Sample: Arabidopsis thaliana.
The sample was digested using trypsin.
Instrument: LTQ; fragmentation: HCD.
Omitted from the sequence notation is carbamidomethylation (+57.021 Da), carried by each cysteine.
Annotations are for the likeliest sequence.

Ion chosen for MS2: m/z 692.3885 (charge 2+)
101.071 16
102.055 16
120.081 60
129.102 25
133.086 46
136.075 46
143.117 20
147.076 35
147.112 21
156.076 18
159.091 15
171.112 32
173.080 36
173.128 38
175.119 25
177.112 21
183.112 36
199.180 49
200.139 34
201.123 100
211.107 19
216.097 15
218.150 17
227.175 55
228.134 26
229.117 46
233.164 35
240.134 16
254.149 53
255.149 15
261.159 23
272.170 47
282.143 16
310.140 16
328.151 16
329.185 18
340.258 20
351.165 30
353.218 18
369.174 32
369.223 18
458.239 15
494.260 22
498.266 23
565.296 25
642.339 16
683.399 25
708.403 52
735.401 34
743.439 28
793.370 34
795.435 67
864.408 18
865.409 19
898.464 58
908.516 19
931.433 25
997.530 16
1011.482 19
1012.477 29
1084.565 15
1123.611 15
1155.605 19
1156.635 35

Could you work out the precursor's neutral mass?
Evaluating 2 × (m/z − 1.00728) gives 1382.762 Da.

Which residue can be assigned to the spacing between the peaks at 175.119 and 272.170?
Peak-to-peak difference 97.051; matches proline (P), residue mass 97.053.

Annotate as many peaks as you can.
y1 +R 175.119
y2 +P 272.170
y4 +PE 498.266
y6 +PI 708.403
y7 +S 795.435
y8 +L 908.516
y10 +NT 1123.611
b2 +FL 261.159
b4-H2O 458.239
a2 233.164
imm. E 102.055
imm. F 120.081

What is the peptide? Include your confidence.
FLNTLSPIPEPR - 99%

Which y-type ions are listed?
y1, y2, y4, y6, y7, y8 and y10.

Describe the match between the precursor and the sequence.
The calculated m/z comes out at 692.3852, for an error of +4.8 ppm.

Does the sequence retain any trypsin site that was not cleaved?
None were missed.

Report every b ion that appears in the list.
b2.